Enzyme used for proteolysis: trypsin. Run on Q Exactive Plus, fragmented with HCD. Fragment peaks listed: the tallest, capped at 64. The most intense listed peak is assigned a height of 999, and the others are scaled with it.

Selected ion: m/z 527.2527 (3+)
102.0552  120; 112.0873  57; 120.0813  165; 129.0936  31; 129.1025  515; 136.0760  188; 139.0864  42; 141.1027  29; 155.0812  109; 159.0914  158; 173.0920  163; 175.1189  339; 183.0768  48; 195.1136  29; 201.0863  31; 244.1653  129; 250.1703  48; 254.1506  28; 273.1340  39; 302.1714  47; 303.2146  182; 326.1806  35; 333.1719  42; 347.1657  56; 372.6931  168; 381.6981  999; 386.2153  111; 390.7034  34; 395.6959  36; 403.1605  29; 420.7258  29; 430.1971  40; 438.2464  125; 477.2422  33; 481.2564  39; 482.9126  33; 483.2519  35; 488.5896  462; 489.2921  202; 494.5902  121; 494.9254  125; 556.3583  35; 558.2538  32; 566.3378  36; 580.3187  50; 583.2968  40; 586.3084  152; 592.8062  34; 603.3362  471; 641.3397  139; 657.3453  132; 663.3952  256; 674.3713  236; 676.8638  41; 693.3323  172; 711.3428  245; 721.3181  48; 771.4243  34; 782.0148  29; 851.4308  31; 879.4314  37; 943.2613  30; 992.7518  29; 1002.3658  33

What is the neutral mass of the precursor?
Using (m/z − 1.00728) × 3, the mass is 1578.736 Da.

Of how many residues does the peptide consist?
It has 13 residues.

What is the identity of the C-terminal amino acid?
Arginine, symbol R.

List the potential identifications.
EAVREGS[+79.9663]PANWKR [99%]

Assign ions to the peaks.
175.1189: y1
303.2146: y2
489.2921: y3
603.3362: y4
302.1714: y4 2+
674.3713: y5
771.4243: y6
386.2153: y6 2+
201.0863: b2
586.3084: y4-NH3
657.3453: y5-NH3
420.7258: y7-H3PO4 2+
641.3397: y11-H3PO4 2+
676.8638: y12-H3PO4 2+
183.0768: b2-H2O
438.2464: b4-H2O
711.3428: b7-H3PO4
879.4314: b9-H3PO4
102.0552: a1
173.0920: a2
494.5902: p-H3PO4 3+
112.0873: imm. R-NH3
159.0914: imm. W
494.9254: p-H3PO4 3+ 13C

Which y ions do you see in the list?
y1, y2, y3, y4, y5 and y6.

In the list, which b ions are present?
b2.